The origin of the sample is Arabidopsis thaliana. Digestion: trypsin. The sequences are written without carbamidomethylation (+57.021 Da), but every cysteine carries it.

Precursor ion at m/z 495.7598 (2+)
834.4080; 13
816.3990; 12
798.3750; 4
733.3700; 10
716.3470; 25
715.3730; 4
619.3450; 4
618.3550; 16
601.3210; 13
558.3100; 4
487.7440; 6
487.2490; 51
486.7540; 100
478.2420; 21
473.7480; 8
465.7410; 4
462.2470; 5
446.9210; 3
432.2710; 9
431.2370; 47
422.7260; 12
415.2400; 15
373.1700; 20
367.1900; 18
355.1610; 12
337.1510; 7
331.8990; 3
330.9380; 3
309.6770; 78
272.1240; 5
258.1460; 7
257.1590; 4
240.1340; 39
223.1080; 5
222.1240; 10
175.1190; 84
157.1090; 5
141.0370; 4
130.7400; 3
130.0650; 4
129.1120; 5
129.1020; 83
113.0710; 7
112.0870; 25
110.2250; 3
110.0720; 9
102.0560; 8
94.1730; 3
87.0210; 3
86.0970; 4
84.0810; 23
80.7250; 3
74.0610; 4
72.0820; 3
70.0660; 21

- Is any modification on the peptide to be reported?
  No.

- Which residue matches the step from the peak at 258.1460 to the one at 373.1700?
  The difference is 115.0240, which corresponds to aspartate (D), residue mass 115.0269.

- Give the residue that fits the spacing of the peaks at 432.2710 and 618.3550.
  Observed 186.0840, residue mass 186.0793, matched to tryptophan (W).

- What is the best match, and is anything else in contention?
  EKDWTRR - 98%

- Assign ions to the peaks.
  Imm-T = 74.0610 | Imm-K-NH3 = 84.0810 | a1 = 102.0560 | Imm-R-NH3 = 112.0870 | Imm-R = 129.1120 | y1-H2O = 157.1090 | y1 = 175.1190 | b2-H2O = 240.1340 | b2 = 258.1460 | y4++ = 309.6770 | b3-H2O = 355.1610 | y5++ = 367.1900 | b3 = 373.1700 | y3-NH3 = 415.2400 | y6-NH3++ = 422.7260 | y6++ = 431.2370 | y3 = 432.2710 | precursor-H2O++ = 486.7540 | precursor-NH3++ = 487.2490 | y4-NH3 = 601.3210 | y4 = 618.3550 | y5-H2O = 715.3730 | y5-NH3 = 716.3470 | y5 = 733.3700 | b6-H2O = 798.3750 | b6 = 816.3990

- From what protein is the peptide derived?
  UTP:RNA uridylyltransferase 1 (URT1, O64642), residues 690 to 696; it is shared, with other genes numbering 3.

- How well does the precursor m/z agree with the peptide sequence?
  From the calculated m/z, 495.7594, an error of +0.8 ppm follows.

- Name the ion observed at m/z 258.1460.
  The ion observed at m/z 258.1460 is b2. It represents the first 2 residues (EK), charge 1+.